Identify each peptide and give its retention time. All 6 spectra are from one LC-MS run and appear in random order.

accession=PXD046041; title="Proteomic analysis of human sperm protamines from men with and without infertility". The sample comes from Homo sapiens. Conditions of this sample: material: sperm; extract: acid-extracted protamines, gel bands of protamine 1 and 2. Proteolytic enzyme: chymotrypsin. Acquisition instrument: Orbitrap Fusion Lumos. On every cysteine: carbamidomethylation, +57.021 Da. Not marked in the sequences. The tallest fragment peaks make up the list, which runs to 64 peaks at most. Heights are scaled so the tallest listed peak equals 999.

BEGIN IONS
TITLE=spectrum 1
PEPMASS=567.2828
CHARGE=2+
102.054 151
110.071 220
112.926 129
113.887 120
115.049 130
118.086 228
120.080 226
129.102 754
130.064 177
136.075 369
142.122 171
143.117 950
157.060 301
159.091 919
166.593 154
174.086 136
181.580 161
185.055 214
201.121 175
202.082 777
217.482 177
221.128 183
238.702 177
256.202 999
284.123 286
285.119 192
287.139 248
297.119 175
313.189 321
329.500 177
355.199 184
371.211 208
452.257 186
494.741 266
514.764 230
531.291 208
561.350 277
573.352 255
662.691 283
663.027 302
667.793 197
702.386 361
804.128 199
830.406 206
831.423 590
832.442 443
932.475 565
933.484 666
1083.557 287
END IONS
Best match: SNTEERLWV
ID confidence: almost certain
Ions assigned: 102.054 immonium E, 118.086 y1, 159.091 immonium W, 174.086 a2, 185.055 b2-NH3, 202.082 b2, 285.119 b3-H2O, 514.764 y8-H2O++, 573.352 y4, 702.386 y5, 830.406 b7, 831.423 y6, 932.475 y7, 933.484 y7 M+1
Recorded at 20.9 min

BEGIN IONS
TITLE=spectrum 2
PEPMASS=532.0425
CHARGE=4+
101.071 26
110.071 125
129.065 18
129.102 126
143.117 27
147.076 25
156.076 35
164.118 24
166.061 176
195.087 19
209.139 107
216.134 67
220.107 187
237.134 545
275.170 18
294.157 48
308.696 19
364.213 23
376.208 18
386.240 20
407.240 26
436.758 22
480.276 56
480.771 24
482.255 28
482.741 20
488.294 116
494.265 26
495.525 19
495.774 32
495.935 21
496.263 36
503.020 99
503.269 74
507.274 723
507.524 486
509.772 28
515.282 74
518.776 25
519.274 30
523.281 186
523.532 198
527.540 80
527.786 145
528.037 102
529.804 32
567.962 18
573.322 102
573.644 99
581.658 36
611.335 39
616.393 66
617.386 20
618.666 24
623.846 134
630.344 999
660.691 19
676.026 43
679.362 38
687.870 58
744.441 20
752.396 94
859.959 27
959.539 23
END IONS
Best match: VHGLSKEQTSVSGAQKGRKQ
ID confidence: almost certain
Ions assigned: 101.071 immonium Q, 110.071 immonium H, 129.065 y1-H2O, 147.076 y1, 195.087 int HG, 209.139 a2, 216.134 int SK, 237.134 b2, 275.170 y2, 294.157 b3, 308.696 y5++, 364.213 y6-NH3++, 376.208 b7++, 386.240 int GLSK, 407.240 b4, 436.758 y8++, 480.276 y9++, 482.255 b9-NH3++, 488.294 y4, 494.265 b5, 507.274 y19++++, 507.524 y19++++ M+1, 527.540 precursor-H2O++++, 527.786 precursor-NH3++++, 528.037 precursor-NH3++++ M+1, 529.804 y10++, 573.322 y11++, 573.644 y16+++, 611.335 y17+++, 616.393 y5, 623.846 y12++, 630.344 y18+++, 676.026 y19+++, 679.362 y13-NH3++, 687.870 y13++, 744.441 y6, 752.396 y14++, 859.959 y16++, 959.539 y9
Recorded at 11.0 min

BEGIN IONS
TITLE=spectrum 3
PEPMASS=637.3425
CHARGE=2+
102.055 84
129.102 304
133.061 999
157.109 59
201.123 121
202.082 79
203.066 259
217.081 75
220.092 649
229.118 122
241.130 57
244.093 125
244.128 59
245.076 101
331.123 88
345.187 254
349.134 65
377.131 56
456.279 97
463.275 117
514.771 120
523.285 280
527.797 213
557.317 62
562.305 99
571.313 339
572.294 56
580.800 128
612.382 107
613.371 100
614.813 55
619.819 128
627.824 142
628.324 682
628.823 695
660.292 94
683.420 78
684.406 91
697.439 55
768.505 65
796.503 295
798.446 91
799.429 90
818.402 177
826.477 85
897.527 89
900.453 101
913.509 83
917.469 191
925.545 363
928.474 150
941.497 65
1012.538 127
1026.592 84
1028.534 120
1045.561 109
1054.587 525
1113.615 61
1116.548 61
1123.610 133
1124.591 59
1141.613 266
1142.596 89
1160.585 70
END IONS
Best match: LDKVRALEESN
ID confidence: almost certain
Ions assigned: 102.055 immonium E, 133.061 y1, 201.123 a2, 202.082 y2-H2O, 203.066 y2-NH3, 217.081 int ES, 220.092 y2, 229.118 b2, 244.128 int DK, 331.123 y3-H2O, 349.134 y3, 456.279 b4, 463.275 b8++, 514.771 y9-NH3++, 523.285 y9++, 527.797 b9++, 562.305 b10-H2O++, 571.313 b10++, 580.800 y10++, 612.382 b5, 628.823 precursor-NH3++, 683.420 b6, 768.505 a7, 796.503 b7, 818.402 y7, 917.469 y8, 925.545 b8, 1026.592 a9, 1028.534 y9-NH3, 1045.561 y9, 1054.587 b9, 1123.610 b10-H2O, 1124.591 b10-NH3, 1141.613 b10, 1160.585 y10
Recorded at 14.1 min

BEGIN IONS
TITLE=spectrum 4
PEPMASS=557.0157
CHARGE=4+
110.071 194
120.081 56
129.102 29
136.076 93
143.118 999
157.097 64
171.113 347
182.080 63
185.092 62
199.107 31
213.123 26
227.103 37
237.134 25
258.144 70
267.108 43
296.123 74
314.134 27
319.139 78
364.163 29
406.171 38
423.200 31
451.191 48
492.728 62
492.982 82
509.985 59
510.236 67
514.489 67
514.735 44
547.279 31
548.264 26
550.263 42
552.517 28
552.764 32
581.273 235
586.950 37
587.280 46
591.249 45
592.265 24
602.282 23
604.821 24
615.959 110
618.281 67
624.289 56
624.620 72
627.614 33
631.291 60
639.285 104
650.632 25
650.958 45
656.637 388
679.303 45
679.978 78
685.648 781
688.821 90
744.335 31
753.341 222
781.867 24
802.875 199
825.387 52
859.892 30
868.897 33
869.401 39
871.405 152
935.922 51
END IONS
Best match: GLSPEHVEVYERTHGQSHY
ID confidence: almost certain
Ions assigned: 110.071 immonium H, 136.076 immonium Y, 143.118 a2, 157.097 int SP-CO, 171.113 b2, 182.080 y1, 185.092 int SP, 199.107 int PE-CO, 227.103 int PE, 237.134 int HV, 258.144 b3, 267.108 int EH, 296.123 int SPE-H2O, 314.134 int SPE, 319.139 y2, 364.163 int PEH, 406.171 y3, 451.191 int SPEH, 492.728 y16++++, 492.982 y16++++ M+1, 514.489 y17++++, 514.735 y17++++ M+1, 550.263 int YERT, 581.273 y14+++, 591.249 y5, 624.289 y15+++, 624.620 y15+++ M+1, 639.285 y10++, 656.637 y16+++, 685.648 y17+++, 688.821 y11++, 744.335 y12-H2O++, 753.341 y12++, 802.875 y13++, 871.405 y14++, 935.922 y15++
Recorded at 15.3 min

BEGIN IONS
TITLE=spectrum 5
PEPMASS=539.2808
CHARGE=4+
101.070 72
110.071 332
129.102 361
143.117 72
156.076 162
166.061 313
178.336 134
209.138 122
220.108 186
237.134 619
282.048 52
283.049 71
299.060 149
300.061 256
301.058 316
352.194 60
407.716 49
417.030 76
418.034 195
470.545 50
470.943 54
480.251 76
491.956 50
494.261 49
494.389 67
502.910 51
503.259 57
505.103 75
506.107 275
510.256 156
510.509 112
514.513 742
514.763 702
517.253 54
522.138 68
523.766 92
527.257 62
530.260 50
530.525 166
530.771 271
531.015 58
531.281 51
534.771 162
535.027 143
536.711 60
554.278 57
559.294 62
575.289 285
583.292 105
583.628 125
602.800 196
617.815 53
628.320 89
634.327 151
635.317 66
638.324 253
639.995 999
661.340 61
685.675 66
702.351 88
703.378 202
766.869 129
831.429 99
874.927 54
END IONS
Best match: VHGLSKEQASASGAQKGRTQGG
ID confidence: almost certain
Ions assigned: 101.070 immonium Q, 110.071 immonium H, 209.138 a2, 237.134 b2, 352.194 y7++, 407.716 y8-NH3++, 480.251 y10++, 494.261 b5, 510.256 b10-H2O++, 514.513 y21++++, 514.763 y11-H2O++, 523.766 y11++, 534.771 precursor-H2O++++, 535.027 precursor-NH3++++, 554.278 y17+++, 559.294 y12++, 575.289 y6, 583.292 y18+++, 583.628 y18+++ M+1, 602.800 y13++, 617.815 b13-H2O++, 638.324 y14++, 639.995 y20+++, 685.675 y21+++, 702.351 y15++, 703.378 y7, 766.869 y16++, 831.429 y8
Recorded at 11.1 min

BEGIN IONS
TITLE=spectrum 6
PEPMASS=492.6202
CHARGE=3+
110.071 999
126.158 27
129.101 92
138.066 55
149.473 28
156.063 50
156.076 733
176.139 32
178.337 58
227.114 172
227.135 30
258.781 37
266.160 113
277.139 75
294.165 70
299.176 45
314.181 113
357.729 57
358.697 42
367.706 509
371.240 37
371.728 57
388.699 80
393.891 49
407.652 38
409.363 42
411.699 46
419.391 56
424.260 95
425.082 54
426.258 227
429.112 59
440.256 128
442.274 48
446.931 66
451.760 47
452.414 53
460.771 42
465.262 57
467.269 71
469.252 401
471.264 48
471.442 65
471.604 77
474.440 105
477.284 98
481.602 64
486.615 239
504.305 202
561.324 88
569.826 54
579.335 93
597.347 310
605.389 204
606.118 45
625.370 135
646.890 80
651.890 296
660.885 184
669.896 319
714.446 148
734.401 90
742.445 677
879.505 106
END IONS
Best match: HRVVIHHKGGKAH
ID confidence: almost certain
Ions assigned: 110.071 immonium H, 138.066 y1-H2O, 156.076 y1, 227.114 y2, 266.160 int HK, 277.139 b2-NH3, 294.165 b2, 299.176 y6++, 314.181 int GGKA, 367.706 y7++, 371.240 int KGGK, 371.728 b6++, 440.256 b7++, 446.931 y12+++, 469.252 y5, 486.615 precursor-H2O+++, 504.305 b8++, 561.324 b10++, 597.347 y6, 605.389 b5, 625.370 b11++, 651.890 b12-H2O++, 660.885 b12++, 669.896 y12++, 714.446 a6, 734.401 y7, 742.445 b6, 879.505 b7
Recorded at 9.1 min